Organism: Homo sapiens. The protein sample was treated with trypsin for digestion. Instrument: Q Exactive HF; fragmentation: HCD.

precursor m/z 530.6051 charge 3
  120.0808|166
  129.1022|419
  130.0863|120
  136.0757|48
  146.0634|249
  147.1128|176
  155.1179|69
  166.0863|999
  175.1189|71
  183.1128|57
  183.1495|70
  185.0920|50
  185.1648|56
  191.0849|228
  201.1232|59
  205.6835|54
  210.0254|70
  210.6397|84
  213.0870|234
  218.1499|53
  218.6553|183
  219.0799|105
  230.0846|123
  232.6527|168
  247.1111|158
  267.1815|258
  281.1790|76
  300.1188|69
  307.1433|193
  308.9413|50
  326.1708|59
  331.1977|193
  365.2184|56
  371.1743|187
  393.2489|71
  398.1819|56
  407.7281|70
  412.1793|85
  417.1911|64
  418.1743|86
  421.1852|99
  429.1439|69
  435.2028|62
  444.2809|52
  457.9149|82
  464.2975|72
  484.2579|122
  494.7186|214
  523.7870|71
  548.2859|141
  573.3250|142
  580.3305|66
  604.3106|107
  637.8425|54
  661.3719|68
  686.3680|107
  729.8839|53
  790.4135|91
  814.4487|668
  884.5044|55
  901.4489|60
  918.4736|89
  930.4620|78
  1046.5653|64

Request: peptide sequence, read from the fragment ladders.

The neutral mass of the precursor (m/z 530.6051, 3+) is 1588.793 Da.

y fragments, read from the C-terminus, starting with one water and one proton (19.018):
y1 147.1128: +128.0950 = K
y2 307.1433: +160.0305 = C(+57.02)
y3 435.2028: +128.0595 = Q
y4 548.2859: +113.0831 = L/I
y5 661.3719: +113.0860 = L/I
y6 790.4135: +129.0416 = E
y7 918.4736: +128.0601 = Q
y8 1046.5653: +128.0917 = K
Interval from the last y ion to the full peptide (MH+): 543.24 = a gap that this step does not resolve

Result: <gap 543.24>KQELLQC[Carbamidomethyl]K, incomplete where a mass is shown. Each L may be isoleucine.

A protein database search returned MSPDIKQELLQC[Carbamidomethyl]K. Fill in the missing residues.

543.24 = MSPDI (calculated 543.236)
Its calculated mass is 1588.795 Da, and the precursor gives 1588.793.

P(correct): 0.99
Assigned peaks:
mz,ion
129.1022,y1-H2O
191.0849,a2
307.1433,y2
147.1128,y1
548.2859,y4
130.0863,y1-NH3
686.3680,y11++
219.0799,b2
790.4135,y6
918.4736,y7
418.1743,y3-NH3
457.9149,y11+++
523.7870,y8++
300.1188,internal-SPD
661.3719,y5
580.3305,y9++
417.1911,y3-H2O
1046.5653,y8
435.2028,y3
901.4489,y7-NH3
326.1708,internal-PDI
637.8425,y10++
729.8839,y12++
Likely co-fragmented peptide: LPRPPPPEMPESLK/3 at m/z 529.96, with b4 464.2975, y5 573.3250, b8 884.5044, y8 930.4620